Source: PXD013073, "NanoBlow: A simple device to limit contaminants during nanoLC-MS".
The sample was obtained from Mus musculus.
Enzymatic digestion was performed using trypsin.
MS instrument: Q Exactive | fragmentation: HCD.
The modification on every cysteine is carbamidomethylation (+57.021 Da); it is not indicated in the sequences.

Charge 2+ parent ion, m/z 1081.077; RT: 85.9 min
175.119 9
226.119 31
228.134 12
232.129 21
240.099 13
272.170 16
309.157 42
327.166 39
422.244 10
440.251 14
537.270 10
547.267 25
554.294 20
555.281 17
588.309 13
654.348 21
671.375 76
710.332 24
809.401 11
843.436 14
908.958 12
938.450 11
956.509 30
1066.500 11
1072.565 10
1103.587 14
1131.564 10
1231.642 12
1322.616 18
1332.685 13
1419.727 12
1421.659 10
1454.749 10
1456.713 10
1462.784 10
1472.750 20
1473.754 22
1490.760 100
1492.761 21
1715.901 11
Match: KFTPNPSAIFQTSAPQTLNV, very strong
Mods: none
Theoretical neutral mass: 2160.1215 Da
Bonds covered: 11 of 19
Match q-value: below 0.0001
Precursor neutral mass: 2160.139 Da
Peak labels:
| m/z | ion |
|---|---|
| 226.12 | internal-PQ |
| 228.13 | internal-LN |
| 232.13 | y2 |
| 309.16 | internal-PNP |
| 327.17 | internal-PQT |
| 440.25 | internal-PQTL |
| 554.29 | internal-PQTLN |
| 588.31 | b5 |
| 654.35 | y6-17 |
| 671.38 | y6 |
| 843.44 | b8 |
| 908.96 | b17^2 |
| 956.51 | b9 |
| 1072.57 | prec-17^2 |
| 1103.59 | b10 |
| 1231.64 | b11 |
| 1332.69 | b12 |
| 1419.73 | b13 |
| 1472.75 | b14-18 |
| 1473.75 | b14-17 |
| 1490.76 | b14 |
| 1715.90 | b16 |